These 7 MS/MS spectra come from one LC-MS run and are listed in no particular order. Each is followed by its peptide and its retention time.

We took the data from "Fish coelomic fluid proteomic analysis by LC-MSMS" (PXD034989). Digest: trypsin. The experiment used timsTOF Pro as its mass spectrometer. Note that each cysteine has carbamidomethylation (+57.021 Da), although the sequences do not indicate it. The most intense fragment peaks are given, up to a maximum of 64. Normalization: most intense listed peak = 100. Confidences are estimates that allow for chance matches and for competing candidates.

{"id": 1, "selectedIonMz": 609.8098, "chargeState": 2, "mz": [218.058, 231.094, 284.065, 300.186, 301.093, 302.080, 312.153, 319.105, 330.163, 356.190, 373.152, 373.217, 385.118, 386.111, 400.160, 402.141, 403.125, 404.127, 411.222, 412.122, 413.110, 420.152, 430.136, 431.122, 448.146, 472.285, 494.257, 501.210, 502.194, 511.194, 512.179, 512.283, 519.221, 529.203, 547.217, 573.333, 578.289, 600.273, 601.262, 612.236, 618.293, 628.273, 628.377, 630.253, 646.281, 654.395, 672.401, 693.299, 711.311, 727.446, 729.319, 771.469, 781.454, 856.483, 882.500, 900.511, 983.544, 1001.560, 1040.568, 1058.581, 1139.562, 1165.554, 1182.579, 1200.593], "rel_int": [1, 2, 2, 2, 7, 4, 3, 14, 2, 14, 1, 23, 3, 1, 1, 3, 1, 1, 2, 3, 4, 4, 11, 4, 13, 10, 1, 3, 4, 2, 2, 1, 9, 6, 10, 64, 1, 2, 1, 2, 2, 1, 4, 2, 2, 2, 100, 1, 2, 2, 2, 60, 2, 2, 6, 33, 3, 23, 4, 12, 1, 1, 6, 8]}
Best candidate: CGTEVVTVPTR (0.99)
Peaks accounted for: 373.217 (y3) | 472.285 (y4) | 573.333 (y5) | 672.401 (y6) | 771.469 (y7) | 900.511 (y8) | 1001.560 (y9) | 1058.581 (y10) | 218.058 (b2) | 319.105 (b3) | 448.146 (b4) | 547.217 (b5) | 646.281 (b6) | 356.190 (y3-NH3) | 654.395 (y6-H2O) | 882.500 (y8-H2O) | 983.544 (y9-H2O) | 1040.568 (y10-H2O) | 301.093 (b3-H2O) | 430.136 (b4-H2O) | 529.203 (b5-H2O) | 628.273 (b6-H2O) | 729.319 (b7-H2O) | 420.152 (a4) | 519.221 (a5) | 618.293 (a6) | 231.094 (TE internal) | 312.153 (TEV-H2O internal) | 330.163 (TEV internal)
Recorded at 31.4 min

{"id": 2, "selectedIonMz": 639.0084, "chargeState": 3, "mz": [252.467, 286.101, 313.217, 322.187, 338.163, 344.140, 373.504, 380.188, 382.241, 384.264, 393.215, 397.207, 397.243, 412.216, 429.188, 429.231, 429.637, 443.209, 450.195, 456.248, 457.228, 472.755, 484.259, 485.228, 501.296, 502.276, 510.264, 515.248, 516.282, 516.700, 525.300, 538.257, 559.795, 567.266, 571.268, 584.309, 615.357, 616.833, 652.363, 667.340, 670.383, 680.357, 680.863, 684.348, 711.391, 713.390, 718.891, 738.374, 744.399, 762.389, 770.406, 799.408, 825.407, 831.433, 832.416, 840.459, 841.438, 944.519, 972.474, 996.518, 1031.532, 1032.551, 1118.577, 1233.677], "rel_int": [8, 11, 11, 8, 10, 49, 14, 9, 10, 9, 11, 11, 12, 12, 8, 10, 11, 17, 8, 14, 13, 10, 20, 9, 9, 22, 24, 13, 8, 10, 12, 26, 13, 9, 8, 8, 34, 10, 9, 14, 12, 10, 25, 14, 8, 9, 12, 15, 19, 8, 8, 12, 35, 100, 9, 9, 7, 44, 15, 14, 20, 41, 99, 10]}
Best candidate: IDDLVGALSSLSELHAFK (0.99)
Peaks accounted for: 502.276 (y4) | 615.357 (y5) | 744.399 (y6) | 831.433 (y7) | 944.519 (y8) | 472.755 (y8++) | 1031.532 (y9) | 516.282 (y9++) | 1118.577 (y10) | 559.795 (y10++) | 680.357 (y13++) | 344.140 (b3) | 457.228 (b4) | 684.348 (b7) | 429.231 (a4) | 322.187 (LHA internal) | 380.188 (ELH internal) | 443.209 (DDLV internal)
Recorded at 89.8 min

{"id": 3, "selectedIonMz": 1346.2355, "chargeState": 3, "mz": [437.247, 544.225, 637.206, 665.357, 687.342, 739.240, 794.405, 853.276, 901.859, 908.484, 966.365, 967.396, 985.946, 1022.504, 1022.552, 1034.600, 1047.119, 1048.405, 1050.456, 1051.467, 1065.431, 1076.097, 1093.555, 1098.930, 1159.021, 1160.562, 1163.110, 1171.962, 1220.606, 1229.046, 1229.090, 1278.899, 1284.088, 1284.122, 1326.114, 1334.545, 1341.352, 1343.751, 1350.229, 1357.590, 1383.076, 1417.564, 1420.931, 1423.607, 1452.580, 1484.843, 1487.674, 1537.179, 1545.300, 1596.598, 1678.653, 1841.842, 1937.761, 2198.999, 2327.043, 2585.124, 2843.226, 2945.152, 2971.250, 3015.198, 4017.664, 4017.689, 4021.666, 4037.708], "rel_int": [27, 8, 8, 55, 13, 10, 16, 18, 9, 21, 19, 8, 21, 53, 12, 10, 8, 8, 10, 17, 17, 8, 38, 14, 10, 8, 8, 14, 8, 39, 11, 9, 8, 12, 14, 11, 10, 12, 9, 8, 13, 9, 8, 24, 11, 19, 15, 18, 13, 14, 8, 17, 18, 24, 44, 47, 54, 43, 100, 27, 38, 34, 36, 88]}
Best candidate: EDSYDENIVEEEEEQVEEFEEDDLADLEDIYVR (0.99)
Peaks accounted for: 437.247 (y3) | 665.357 (y5) | 794.405 (y6) | 1022.504 (y8) | 1093.555 (y9) | 1841.842 (y15) | 985.946 (y16++) | 1050.456 (y17++) | 2198.999 (y18) | 2327.043 (y19) | 2585.124 (y21) | 1357.590 (y22++) | 2843.226 (y23) | 739.240 (b6) | 853.276 (b7) | 966.365 (b8) | 1065.431 (b9) | 1452.580 (b12) | 1937.761 (b16) | 3015.198 (b25) | 1284.088 (y21-H2O++) | 1048.405 (b9-NH3)
Recorded at 101.0 min

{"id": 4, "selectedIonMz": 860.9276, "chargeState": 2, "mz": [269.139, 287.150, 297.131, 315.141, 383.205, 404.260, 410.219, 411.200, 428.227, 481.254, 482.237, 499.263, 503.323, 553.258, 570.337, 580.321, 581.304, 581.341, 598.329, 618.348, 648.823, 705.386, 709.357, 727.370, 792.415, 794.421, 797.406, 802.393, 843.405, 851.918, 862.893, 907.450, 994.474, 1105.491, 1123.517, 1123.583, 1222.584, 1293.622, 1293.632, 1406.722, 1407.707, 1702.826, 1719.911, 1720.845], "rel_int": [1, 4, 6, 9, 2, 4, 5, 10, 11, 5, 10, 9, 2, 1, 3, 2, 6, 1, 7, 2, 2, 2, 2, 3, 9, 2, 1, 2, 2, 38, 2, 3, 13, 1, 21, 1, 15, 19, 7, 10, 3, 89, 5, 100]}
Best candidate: QWIAVESDSSDVTKR (0.99)
Peaks accounted for: 404.260 (y3) | 503.323 (y4) | 618.348 (y5) | 705.386 (y6) | 792.415 (y7) | 907.450 (y8) | 994.474 (y9) | 1123.517 (y10) | 1222.584 (y11) | 1293.632 (y12) | 1406.722 (y13) | 315.141 (b2) | 428.227 (b3) | 499.263 (b4) | 598.329 (b5) | 727.370 (b6) | 1105.491 (y10-H2O) | 553.258 (y10-H2O++) | 297.131 (b2-H2O) | 410.219 (b3-H2O) | 411.200 (b3-NH3) | 481.254 (b4-H2O) | 482.237 (b4-NH3) | 580.321 (b5-H2O) | 581.304 (b5-NH3) | 709.357 (b6-H2O) | 287.150 (a2) | 570.337 (a5) | 851.918 (precursor-H2O++) | 1720.845 (precursor)
Recorded at 38.9 min

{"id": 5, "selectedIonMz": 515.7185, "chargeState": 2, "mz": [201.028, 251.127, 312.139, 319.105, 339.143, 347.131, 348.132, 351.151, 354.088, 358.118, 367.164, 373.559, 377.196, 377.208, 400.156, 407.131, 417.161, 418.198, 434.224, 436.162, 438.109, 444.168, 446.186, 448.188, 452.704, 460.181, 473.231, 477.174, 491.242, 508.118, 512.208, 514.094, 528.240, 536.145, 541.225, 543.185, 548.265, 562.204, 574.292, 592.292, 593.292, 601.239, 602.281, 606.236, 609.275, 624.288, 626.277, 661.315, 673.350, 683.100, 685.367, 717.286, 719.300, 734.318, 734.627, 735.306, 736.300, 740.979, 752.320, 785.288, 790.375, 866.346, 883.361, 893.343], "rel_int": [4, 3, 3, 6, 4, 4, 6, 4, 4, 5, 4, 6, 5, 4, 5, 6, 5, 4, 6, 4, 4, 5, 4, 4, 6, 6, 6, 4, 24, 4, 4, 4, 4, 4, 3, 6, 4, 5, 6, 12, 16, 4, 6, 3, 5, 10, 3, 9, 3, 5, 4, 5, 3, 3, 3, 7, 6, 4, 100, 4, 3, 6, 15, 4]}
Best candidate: FMCTGGTEK (0.99)
Peaks accounted for: 377.208 (y3) | 434.224 (y4) | 491.242 (y5) | 592.292 (y6) | 752.320 (y7) | 883.361 (y8) | 473.231 (y5-H2O) | 734.318 (y7-H2O) | 735.306 (y7-NH3) | 866.346 (y8-NH3) | 319.105 (CTG internal)
Recorded at 9.0 min

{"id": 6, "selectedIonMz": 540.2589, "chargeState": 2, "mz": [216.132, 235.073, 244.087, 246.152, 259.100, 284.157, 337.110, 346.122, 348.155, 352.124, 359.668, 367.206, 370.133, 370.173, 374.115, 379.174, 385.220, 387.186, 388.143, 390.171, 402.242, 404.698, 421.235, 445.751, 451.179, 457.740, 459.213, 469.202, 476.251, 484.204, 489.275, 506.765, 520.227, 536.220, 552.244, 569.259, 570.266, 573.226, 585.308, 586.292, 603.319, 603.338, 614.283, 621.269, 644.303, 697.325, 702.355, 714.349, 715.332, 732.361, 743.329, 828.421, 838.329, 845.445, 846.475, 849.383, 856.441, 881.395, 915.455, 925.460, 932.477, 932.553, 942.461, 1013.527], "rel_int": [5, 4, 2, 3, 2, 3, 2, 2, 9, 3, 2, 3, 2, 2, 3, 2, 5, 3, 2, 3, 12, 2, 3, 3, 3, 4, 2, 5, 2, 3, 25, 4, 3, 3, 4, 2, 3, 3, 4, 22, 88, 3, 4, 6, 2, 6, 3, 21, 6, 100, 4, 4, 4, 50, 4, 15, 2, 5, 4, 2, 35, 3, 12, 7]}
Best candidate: M[Oxidation]SLENSGVAR (0.99)
Peaks accounted for: 246.152 (y2) | 402.242 (y4) | 489.275 (y5) | 603.319 (y6) | 732.361 (y7) | 845.445 (y8) | 932.477 (y9) | 235.073 (b2) | 348.155 (b3) | 385.220 (y4-NH3) | 585.308 (y6-H2O) | 586.292 (y6-NH3) | 714.349 (y7-H2O) | 715.332 (y7-NH3) | 828.421 (y8-NH3) | 915.455 (y9-NH3) | 457.740 (y9-H2O++) | 284.157 (b3-CH4SO) | 573.226 (b5-H2O) | 259.100 (NSG internal) | 388.143 (ENSG internal)
Recorded at 10.9 min

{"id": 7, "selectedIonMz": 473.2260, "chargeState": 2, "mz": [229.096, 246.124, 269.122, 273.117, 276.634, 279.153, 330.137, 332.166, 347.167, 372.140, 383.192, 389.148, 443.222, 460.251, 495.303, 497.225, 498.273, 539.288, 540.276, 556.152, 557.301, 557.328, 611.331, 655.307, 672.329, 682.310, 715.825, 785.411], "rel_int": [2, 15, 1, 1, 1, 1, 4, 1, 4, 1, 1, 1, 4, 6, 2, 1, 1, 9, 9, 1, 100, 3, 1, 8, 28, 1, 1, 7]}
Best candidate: CIDPIGDR (0.99)
Peaks accounted for: 347.167 (y3) | 460.251 (y4) | 557.301 (y5) | 279.153 (y5++) | 672.329 (y6) | 785.411 (y7) | 389.148 (b3) | 273.117 (y2-NH3) | 330.137 (y3-NH3) | 443.222 (y4-NH3) | 539.288 (y5-H2O) | 540.276 (y5-NH3) | 655.307 (y6-NH3) | 246.124 (a2) | 383.192 (DPIG internal)
Recorded at 26.6 min